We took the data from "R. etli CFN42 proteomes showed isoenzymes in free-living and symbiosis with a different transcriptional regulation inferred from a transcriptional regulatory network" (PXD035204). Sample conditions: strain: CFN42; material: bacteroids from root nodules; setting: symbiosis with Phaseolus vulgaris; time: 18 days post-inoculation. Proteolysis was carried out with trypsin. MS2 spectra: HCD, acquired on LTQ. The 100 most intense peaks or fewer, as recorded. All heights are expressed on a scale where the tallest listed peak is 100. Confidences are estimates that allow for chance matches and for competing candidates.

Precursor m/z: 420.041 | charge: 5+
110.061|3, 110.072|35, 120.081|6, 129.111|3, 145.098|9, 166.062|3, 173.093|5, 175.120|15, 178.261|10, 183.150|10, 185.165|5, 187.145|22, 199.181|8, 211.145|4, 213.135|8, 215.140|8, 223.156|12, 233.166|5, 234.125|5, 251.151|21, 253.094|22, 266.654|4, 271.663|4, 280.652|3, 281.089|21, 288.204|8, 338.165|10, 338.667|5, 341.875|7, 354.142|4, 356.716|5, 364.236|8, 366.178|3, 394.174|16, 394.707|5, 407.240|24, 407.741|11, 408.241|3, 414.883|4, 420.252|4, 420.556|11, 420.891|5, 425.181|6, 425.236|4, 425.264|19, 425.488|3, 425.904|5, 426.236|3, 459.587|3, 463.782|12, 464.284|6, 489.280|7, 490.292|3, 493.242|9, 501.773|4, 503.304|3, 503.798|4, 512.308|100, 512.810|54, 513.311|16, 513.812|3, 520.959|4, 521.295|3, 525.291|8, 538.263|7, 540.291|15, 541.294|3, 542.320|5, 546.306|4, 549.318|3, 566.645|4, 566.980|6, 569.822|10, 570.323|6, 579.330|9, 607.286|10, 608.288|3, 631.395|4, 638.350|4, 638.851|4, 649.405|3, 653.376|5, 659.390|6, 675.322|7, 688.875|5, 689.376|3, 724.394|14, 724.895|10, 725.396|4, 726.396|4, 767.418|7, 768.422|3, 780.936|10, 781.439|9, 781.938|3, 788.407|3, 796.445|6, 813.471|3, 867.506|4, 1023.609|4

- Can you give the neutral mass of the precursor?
  That works out to 2095.169 Da: (m/z − 1.00728) × 5.

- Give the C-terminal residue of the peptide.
  Arginine [R].

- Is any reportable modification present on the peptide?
  Negative.

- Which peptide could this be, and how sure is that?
  ATLLHLATHDPLTGLPNRR
Est. probability: 0.99

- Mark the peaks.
  - Imm-H, 110.072
- a2, 145.098
- b2, 173.093
- y1, 175.120
- internal PL-CO, 183.150
- internal TL-CO, 187.145
- internal PL, 211.145
- internal TL, 215.140
- internal LH-CO, 223.156
- internal LH, 251.151
- internal HD, 253.094
- y4++, 271.663
- y9+++, 341.875
- internal THD, 354.142
- y6++, 356.716
- internal LLH, 364.236
- y7++, 407.240
- y7++ iso1, 407.741
- y7++ iso2, 408.241
- internal ATHD, 425.181
- y11+++, 425.904
- y11+++ iso1, 426.236
- y12+++, 459.587
- y8++, 463.782
- y8++ iso1, 464.284
- y9-H2O++, 503.304
- y9-NH3++, 503.798
- y9++, 512.308
- y9++ iso1, 512.810
- y9++ iso2, 513.311
- y9++ iso3, 513.812
- y14+++, 520.959
- y14+++ iso1, 521.295
- y4-NH3, 525.291
- y4, 542.320
- y15+++, 566.645
- y15+++ iso1, 566.980
- y10++, 569.822
- y10++ iso1, 570.323
- b6-H2O, 631.395
- y11++, 638.350
- y11++ iso1, 638.851
- b6, 649.405
- y12++, 688.875
- y12++ iso1, 689.376
- y13++, 724.394
- y13++ iso1, 724.895
- y13++ iso2, 725.396
- y14++, 780.936
- y14++ iso1, 781.439
- y14++ iso2, 781.938
- y7-NH3, 796.445
- y7, 813.471
- y9, 1023.609

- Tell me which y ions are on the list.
  y1, y4, y6, y7, y8, y9, y10, y11, y12, y13, y14 and y15.

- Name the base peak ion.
  The identity of the m/z 512.308 peak is y9++: the last 9 residues (PLTGLPNRR), charge 2+.

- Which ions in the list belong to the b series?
  b2 and b6.